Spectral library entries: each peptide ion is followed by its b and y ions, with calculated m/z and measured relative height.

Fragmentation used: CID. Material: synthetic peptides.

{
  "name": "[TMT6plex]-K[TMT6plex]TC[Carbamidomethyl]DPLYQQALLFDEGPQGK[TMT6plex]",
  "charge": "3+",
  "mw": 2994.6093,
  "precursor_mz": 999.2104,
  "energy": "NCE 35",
  "mass": [329.71,376.28,424.76,433.30,482.27,530.80,553.79,561.36,587.43,610.33,658.41,666.87,668.87,702.39,715.43,732.90,796.93,830.45,832.45,844.47,848.51,888.99,911.98,945.53,959.50,963.53,968.52,1017.05,1019.07,1076.58,1106.57,1141.10,1154.58,1169.61,1173.67,1218.14,1219.65,1282.17,1310.68,1332.74,1336.73,1403.77,1464.79,1531.83,1592.85,1663.89,1776.97,1890.06],
  "I": [1.0,8.0,1.0,8.0,17.0,2.0,2.0,3.0,8.0,1.0,26.0,2.0,9.0,2.0,37.0,14.0,31.0,1.0,72.0,20.0,2.0,100.0,2.0,78.0,38.0,24.0,23.0,1.0,15.0,38.0,42.0,43.0,1.0,31.0,5.0,2.0,22.0,9.0,6.0,10.0,6.0,5.0,3.0,2.0,2.0,2.0,2.0,1.0],
  "label": ["y4^2","y1","b3^2","y2","b4^2","b5^2","y8^2","y3","b1","y9^2","y4","y10^2","b7^2","y11^2","y5","b8^2","b9^2","y13^2","b10^2","y6","b3","b11^2","y14^2","b12^2","y7","b4","y15^2","y16^2","b13^2","b14^2","y8","b15^2","y18^2","b16^2","b6","b17^2","y9","b18^2","b19^2","y10","b7","y11","b8","y12","b9","b10","b11","b12"]
}

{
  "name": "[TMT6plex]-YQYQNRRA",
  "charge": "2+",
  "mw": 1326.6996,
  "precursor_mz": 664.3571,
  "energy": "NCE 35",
  "mass": [246.16,393.23,402.26,521.29,541.78,619.83,644.36,684.36,807.42,812.41,926.46,935.48,1082.56],
  "I": [2.6,3.9,2.6,6.6,5.3,100.0,13.2,2.6,2.6,3.9,6.6,2.6,9.2],
  "label": ["y2","b1","y3","b2","b6^2","b7^2","y5","b3","y6","b4","b5","y7","b6"]
}

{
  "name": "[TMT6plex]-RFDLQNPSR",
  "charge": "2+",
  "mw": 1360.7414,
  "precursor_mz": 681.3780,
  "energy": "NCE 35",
  "mass": [359.20,386.27,473.25,502.28,533.34,550.81,594.32,601.31,648.37,714.39,761.45,829.42,889.51,976.48,1003.55,1100.60,1187.64],
  "I": [6.6,9.8,6.6,6.6,3.3,9.8,14.8,6.6,100.0,82.0,3.3,8.2,3.3,14.8,14.8,1.6,14.8],
  "label": ["y3","b1","y4","b6^2","b2","b7^2","b8^2","y5","b3","y6","b4","y7","b5","y8","b6","b7","b8"]
}

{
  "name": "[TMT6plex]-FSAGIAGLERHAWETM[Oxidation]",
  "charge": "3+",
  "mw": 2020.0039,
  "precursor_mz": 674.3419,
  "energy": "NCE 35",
  "mass": [267.10,377.24,396.14,464.27,473.71,535.31,582.22,592.33,594.78,616.35,623.29,653.26,658.81,684.88,705.41,720.40,743.86,776.45,779.38,790.32,813.44,822.89,833.47,877.96,928.49,946.56,1075.46,1245.57],
  "I": [12.0,1.0,3.0,2.0,5.0,1.0,12.0,8.0,7.0,12.0,7.0,100.0,28.0,17.0,5.0,72.0,2.0,4.0,2.0,4.0,52.0,1.0,6.0,69.0,17.0,3.0,6.0,2.0],
  "label": ["y2","b1","y3","b2","y7^2","b3","y4","b4","y9^2","b10^2","y10^2","y5","y11^2","b11^2","b5","b12^2","y13^2","b6","y14^2","y6","b13^2","y15^2","b7","b14^2","b15^2","b8","y8","y10"]
}

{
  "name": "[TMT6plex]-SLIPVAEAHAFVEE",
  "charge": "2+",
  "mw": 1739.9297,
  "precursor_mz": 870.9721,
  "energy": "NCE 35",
  "mass": [317.20,430.29,523.24,543.37,551.26,574.34,594.28,609.86,640.42,683.39,712.87,731.34,732.92,739.49,797.45,802.37,810.53,931.42,939.57,1002.45,1010.61,1147.67,1198.57,1218.70,1311.66],
  "I": [2.0,9.0,1.0,30.0,1.0,49.0,2.0,69.0,2.0,100.0,1.0,7.0,50.0,9.0,76.0,7.0,7.0,1.0,21.0,2.0,42.0,9.0,17.0,4.0,1.0],
  "label": ["b1","b2","y4","b3","y10^2","b9^2","y5","b10^2","b4","b11^2","y13^2","y6","b12^2","b5","b13^2","y7","b6","y8","b7","y9","b8","b9","y11","b10","y12"]
}